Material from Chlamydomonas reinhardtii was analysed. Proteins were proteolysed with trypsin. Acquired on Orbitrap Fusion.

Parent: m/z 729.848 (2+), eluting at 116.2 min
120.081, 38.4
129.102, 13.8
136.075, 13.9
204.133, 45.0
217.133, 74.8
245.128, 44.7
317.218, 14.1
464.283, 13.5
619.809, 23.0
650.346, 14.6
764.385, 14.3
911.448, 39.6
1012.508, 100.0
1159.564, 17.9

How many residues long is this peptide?
13 amino acid residues.

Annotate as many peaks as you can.
imm(F) 120.081
y1-H2O+ 129.102
y2+ 204.133
int. PF-CO 217.133
int. PF 245.128
y3+ 317.218
y4+ 464.283
y11-H2O++ 619.809
y6+ 650.346
y7+ 764.385
y8+ 911.448
y9+ 1012.508
y10+ 1159.564

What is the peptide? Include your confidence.
SDPFTFNEGFLGK (firm)

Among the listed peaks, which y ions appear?
y2, y3, y4, y6, y7, y8, y9 and y10.

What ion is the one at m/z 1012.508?
Peak at m/z 1012.508, assigned y9+: the last 9 residues (TFNEGFLGK), charge 1+.

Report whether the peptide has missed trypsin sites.
None were missed.

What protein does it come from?
Ubiquitin thioesterase OTU (CHLRE_09g409050v5, A0A2K3DFG9), residues 250 to 262.